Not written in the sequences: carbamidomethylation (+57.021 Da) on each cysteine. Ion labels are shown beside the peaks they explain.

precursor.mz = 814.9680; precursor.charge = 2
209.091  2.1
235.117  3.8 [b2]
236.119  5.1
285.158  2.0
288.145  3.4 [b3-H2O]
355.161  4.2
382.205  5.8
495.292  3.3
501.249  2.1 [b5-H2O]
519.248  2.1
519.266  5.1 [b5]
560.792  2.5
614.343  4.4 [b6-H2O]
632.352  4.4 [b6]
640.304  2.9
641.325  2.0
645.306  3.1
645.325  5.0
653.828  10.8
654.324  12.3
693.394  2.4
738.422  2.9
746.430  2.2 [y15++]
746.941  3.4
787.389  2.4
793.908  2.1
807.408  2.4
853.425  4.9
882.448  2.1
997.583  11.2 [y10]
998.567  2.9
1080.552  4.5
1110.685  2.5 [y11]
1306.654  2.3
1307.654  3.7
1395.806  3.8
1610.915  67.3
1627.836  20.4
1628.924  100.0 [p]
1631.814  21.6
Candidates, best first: {"HPANVIPIAGTVNVAR": 0.90}
Modifications: none | Formula: C72H121N23O20 | Calculated mass: 1627.9158 Da | Intensity explained: 40% | Bonds covered: 4 of 15 | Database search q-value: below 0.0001 | Observed mass: 1627.921 Da

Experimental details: Derived from Flavobacterium johnsoniae. Experimental condition: medium: CYE medium. Protein cleavage by trypsin. These spectra were measured on timsTOF Pro.